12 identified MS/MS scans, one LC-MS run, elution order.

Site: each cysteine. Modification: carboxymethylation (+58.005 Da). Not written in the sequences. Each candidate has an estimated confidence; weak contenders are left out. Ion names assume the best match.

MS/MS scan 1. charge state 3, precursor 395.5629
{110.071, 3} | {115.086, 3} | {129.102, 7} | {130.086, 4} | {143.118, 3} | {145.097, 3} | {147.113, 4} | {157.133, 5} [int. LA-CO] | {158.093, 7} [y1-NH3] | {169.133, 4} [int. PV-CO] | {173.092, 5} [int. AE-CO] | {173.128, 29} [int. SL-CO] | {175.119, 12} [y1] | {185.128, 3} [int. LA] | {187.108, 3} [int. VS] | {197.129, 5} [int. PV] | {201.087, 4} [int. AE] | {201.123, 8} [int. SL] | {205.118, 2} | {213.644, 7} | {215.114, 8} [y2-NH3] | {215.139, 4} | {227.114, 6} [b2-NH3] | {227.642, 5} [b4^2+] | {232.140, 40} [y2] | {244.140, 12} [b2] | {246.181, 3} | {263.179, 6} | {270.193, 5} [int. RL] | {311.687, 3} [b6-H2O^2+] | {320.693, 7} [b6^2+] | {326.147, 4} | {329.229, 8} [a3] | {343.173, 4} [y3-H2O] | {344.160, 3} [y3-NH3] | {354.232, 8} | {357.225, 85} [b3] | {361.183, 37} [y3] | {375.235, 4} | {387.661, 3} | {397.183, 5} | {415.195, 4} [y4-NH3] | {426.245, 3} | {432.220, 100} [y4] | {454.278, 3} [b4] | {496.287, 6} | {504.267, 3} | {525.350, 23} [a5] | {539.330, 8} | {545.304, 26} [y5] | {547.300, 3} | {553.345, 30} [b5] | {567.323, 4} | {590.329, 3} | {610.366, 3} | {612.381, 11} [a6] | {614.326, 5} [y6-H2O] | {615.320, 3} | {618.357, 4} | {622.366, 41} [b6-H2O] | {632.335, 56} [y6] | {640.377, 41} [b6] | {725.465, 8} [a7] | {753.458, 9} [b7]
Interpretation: SRLPVSLAEGR [99%]
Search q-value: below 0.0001; Protein: Fc gamma binding protein (FCGBP, A0A8D1ZJ65); Observed mass: 1183.667 Da; Residues whose order the peaks leave open: S1-R2

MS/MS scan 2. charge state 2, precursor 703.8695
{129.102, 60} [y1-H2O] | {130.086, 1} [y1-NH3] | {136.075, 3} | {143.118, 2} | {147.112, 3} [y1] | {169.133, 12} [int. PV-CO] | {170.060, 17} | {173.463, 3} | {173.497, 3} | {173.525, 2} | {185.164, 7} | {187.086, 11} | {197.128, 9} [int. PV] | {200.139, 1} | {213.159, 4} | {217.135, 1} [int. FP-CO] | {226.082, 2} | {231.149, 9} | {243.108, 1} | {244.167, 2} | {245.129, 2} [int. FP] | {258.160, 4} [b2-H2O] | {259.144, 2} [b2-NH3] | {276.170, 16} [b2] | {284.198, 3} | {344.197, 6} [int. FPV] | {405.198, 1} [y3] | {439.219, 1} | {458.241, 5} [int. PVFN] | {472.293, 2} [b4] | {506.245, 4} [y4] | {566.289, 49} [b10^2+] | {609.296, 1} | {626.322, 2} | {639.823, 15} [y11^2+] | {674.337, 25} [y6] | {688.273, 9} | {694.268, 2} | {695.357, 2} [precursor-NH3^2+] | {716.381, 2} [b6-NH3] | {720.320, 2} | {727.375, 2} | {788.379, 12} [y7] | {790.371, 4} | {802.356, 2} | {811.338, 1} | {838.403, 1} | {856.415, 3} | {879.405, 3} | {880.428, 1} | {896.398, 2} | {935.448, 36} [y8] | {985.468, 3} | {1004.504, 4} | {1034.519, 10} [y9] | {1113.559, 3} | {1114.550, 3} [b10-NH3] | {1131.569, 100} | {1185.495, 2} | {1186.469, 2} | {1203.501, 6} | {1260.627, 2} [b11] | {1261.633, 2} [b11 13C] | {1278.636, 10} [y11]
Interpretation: KFPVFNPATEEK [99%]
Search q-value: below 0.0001; Observed mass: 1405.724 Da; Residues whose order the peaks leave open: P7-A8

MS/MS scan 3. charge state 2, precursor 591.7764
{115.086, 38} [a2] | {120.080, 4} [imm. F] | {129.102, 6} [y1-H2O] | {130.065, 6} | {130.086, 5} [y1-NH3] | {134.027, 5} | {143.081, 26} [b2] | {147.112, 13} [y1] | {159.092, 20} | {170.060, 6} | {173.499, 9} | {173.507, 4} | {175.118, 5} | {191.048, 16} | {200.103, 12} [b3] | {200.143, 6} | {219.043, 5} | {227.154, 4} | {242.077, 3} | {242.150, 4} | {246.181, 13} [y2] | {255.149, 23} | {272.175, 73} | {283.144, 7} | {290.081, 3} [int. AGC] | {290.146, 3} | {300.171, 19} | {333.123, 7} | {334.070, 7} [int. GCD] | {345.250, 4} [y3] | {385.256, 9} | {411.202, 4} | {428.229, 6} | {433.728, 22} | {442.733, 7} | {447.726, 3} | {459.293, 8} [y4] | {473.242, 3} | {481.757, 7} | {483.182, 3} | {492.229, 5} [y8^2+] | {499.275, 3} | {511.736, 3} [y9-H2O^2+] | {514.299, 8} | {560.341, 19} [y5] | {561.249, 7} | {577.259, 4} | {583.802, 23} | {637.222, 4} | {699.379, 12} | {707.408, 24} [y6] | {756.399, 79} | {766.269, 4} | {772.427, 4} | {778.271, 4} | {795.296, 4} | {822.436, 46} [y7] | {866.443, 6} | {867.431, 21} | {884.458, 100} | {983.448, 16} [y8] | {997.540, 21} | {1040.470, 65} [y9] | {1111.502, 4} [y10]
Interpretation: AAGCDFTNVVK [99%]
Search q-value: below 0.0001; Protein: 2-iminobutanoate/2-iminopropanoate deaminase (RIDA, A0A8D0NPR8); Observed mass: 1181.538 Da; Residues whose order the peaks leave open: none
Another precursor seems to contribute: WLQGGQELPR [z=2] - y1 175.118, b2 300.171, y3 385.256, b3 428.229, y4 514.299, y6 699.379, y7 756.399, y8 884.458, y9 997.540

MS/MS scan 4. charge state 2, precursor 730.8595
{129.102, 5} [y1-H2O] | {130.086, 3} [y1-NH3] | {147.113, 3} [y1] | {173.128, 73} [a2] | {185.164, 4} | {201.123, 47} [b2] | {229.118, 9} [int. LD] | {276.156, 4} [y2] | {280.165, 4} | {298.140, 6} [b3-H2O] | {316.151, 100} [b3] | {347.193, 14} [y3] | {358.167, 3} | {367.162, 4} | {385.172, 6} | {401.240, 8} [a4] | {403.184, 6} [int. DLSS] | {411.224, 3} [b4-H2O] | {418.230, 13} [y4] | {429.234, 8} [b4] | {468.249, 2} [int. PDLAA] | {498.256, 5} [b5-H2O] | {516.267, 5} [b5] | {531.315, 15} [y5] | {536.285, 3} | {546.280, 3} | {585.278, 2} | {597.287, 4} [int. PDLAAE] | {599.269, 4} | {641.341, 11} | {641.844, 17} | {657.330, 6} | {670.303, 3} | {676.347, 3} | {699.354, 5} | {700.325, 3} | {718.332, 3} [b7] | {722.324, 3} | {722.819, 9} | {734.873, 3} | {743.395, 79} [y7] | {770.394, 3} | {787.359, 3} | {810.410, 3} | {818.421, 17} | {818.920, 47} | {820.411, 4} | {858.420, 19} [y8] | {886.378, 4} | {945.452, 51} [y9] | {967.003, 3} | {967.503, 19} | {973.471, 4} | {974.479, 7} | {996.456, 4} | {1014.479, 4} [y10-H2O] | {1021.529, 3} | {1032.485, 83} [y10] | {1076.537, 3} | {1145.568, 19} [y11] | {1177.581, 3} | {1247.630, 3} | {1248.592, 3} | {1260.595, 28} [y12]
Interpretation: SLDLSSDPDLAAEK [99%]
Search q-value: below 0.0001; Observed mass: 1459.704 Da; Residues whose order the peaks leave open: S1-L2, P8-D9

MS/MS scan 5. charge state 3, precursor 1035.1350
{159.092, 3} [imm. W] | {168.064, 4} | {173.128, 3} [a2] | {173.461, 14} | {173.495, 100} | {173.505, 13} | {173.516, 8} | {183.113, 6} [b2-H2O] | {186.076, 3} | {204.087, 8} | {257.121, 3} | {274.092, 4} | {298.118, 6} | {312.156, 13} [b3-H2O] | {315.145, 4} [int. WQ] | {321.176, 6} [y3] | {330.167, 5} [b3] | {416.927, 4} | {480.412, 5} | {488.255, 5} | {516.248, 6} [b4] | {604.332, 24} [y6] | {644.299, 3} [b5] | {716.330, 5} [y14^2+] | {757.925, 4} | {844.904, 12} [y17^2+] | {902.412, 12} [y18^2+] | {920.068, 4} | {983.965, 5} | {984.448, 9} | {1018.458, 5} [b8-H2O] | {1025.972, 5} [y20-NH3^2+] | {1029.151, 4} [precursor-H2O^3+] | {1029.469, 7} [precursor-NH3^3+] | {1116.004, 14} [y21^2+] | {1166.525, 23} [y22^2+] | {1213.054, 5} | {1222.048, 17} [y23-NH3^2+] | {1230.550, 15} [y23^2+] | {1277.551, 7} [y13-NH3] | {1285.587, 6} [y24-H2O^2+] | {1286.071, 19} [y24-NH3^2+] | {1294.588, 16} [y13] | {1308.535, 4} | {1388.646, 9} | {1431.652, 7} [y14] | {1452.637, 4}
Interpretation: VTEWQQTYTYDSGIHSGANTCVPSVSSK [90%]
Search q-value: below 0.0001; Observed mass: 3102.383 Da; Residues whose order the peaks leave open: V1-E3, Y8-Y10, S12-I14, S16-V22, P23-V25, S26-K28

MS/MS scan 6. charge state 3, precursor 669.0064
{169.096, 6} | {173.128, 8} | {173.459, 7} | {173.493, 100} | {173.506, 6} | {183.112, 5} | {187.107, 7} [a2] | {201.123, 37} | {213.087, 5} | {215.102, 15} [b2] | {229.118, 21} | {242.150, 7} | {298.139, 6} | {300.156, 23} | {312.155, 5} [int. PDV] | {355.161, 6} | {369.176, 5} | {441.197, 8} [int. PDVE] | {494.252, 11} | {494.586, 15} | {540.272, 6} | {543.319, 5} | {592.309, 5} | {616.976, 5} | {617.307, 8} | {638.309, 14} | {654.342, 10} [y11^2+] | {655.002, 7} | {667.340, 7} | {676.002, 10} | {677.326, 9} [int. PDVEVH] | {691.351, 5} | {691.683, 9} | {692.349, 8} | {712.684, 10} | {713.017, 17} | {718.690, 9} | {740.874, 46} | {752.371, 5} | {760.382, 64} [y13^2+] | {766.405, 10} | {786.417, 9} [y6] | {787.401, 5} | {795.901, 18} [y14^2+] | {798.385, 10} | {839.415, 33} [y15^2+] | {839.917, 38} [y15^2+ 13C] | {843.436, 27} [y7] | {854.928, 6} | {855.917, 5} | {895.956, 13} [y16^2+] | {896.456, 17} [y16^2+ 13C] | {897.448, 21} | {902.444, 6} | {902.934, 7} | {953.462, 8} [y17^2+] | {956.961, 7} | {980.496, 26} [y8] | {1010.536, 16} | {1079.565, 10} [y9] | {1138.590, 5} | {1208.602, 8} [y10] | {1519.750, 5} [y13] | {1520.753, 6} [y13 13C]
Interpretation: VDISAPDVEVHGPEWNLK [99%]
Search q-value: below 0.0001; Observed mass: 2003.997 Da; Residues whose order the peaks leave open: P6-D7, P13-K18

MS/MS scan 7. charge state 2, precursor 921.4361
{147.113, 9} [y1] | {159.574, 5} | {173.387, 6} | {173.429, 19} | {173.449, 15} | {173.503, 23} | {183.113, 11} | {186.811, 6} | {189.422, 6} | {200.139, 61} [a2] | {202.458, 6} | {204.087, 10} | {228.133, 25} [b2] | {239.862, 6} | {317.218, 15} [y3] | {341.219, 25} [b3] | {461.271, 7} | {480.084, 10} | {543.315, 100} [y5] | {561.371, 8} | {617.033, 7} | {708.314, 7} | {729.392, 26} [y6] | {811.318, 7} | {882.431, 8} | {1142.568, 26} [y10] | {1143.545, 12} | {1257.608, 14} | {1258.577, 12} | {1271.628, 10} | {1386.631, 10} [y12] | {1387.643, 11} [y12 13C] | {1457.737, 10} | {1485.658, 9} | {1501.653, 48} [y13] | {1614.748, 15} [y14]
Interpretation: NLIDEDGNNQWPEGLK [99%]
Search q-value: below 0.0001; Observed mass: 1840.858 Da; Residues whose order the peaks leave open: N1-L2, E5-D6, G7-Q10, P12-E13, G14-L15

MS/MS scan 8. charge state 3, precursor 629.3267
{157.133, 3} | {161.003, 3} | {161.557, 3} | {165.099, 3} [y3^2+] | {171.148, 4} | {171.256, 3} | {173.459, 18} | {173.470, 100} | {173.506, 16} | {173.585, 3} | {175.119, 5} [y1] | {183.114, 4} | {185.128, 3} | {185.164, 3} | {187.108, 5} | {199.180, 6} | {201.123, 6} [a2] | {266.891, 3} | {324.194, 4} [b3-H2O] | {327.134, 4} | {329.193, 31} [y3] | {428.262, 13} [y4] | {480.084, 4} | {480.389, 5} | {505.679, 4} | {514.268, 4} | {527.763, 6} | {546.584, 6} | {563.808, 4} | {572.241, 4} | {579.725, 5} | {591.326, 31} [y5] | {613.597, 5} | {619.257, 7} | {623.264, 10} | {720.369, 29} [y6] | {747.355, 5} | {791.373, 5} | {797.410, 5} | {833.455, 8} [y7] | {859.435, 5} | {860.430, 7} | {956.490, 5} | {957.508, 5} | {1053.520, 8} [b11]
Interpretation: EVLSQVGGPDALEYVPGR [90%]
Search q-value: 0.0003; Observed mass: 1884.958 Da; Residues whose order the peaks leave open: E1-A11, P16-G17

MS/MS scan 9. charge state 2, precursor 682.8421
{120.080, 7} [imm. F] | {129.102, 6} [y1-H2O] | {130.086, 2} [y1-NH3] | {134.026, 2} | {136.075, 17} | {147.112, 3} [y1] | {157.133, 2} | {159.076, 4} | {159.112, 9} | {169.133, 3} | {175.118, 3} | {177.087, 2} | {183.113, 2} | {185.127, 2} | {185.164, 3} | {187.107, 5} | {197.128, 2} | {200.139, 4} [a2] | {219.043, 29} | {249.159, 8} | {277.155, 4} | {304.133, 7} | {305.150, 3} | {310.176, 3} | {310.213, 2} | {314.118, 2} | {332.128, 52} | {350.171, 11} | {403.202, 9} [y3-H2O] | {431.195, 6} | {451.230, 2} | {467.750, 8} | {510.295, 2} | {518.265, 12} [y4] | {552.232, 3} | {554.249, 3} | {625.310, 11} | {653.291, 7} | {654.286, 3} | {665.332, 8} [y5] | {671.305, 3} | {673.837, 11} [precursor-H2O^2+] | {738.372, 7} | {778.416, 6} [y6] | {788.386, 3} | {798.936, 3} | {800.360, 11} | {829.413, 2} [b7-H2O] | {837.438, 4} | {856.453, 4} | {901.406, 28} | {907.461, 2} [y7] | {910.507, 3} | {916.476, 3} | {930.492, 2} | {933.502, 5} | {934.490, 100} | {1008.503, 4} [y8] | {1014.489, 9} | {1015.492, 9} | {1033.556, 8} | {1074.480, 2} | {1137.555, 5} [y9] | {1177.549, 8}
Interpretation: QVETELFPCLK [90%]
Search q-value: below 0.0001; Protein: Aldo-keto reductase family 7 member A2 (AKR7A2, A0A4X1W617); Observed mass: 1363.670 Da; Residues whose order the peaks leave open: Q1-V2, P8-L10

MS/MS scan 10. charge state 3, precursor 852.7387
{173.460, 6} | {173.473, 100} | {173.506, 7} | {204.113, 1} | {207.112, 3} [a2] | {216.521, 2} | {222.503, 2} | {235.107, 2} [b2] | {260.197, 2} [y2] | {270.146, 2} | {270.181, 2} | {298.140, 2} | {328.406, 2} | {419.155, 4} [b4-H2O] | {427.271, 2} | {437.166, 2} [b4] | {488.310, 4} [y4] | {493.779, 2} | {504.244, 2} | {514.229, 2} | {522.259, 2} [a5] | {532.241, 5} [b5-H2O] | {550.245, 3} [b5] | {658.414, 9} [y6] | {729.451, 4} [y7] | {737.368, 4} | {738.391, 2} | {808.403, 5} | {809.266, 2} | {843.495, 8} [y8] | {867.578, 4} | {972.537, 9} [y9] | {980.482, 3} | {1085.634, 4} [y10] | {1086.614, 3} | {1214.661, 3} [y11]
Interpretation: SFDSIISSNCTEELENAGIEVLK [99%]
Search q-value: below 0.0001; Observed mass: 2555.194 Da; Residues whose order the peaks leave open: S1-F2, D3-S4, I6-E12, G18-I19, E20-V21, L22-K23

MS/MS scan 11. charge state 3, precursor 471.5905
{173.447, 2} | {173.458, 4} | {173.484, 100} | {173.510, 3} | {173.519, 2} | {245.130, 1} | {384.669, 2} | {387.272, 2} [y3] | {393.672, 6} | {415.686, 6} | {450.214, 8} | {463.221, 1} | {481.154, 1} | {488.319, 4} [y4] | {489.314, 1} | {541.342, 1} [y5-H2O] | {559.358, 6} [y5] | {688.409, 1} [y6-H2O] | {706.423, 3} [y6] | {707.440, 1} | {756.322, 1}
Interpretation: FDSPFLFATVLR [90%]
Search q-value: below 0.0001; Observed mass: 1411.750 Da; Residues whose order the peaks leave open: F1-L6, V10-R12

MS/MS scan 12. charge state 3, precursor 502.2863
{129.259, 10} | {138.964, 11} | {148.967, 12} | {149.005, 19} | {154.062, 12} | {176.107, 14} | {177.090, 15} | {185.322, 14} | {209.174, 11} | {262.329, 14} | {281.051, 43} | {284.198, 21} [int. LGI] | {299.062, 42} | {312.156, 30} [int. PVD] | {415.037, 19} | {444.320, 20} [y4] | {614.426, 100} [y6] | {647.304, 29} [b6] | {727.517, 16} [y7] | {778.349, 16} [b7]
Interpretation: FTSPVDMLGILLAK [90%]
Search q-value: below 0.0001; Observed mass: 1503.837 Da; Residues whose order the peaks leave open: F1-D6, G9-I10, L11-K14

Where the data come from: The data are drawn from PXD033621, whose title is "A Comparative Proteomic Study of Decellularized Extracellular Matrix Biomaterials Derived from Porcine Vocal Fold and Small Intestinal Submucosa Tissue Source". Biological source: Sus scrofa. Sample details: material: vocal fold; treatment: native (not decellularized). Protein digestion was performed with trypsin. Acquired on Orbitrap Fusion.